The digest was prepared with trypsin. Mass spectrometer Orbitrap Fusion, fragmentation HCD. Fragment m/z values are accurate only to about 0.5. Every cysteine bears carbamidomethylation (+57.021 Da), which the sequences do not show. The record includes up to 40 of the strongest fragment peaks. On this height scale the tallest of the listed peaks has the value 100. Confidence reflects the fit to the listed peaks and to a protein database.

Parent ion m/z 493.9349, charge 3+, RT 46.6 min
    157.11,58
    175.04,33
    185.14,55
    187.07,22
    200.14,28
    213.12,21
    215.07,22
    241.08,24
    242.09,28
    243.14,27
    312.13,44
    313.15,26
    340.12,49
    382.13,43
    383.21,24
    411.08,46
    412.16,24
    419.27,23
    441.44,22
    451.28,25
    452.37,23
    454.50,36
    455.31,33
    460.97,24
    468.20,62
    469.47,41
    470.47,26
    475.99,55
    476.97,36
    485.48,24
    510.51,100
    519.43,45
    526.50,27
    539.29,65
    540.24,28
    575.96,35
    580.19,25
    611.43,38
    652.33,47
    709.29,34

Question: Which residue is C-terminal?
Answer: Arginine, symbol R.

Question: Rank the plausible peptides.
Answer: EDLALGTQLAGVHR (prob. 99%)

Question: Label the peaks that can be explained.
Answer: 175.04 (y1), 215.07 (b4++), 312.13 (y2), 340.12 (b3-H2O), 411.08 (y3 or b4-H2O), 441.44 (y8++), 451.28 (y4-NH3 or y13+++), 468.20 (y4), 526.50 (y10++ or b11-H2O++), 539.29 (y5), 540.24 (y5 M+1), 575.96 (b12-H2O++), 652.33 (y6)

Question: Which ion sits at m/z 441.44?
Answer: m/z 441.44 is y8++: the last 8 residues (TQLAGVHR), charge 2+.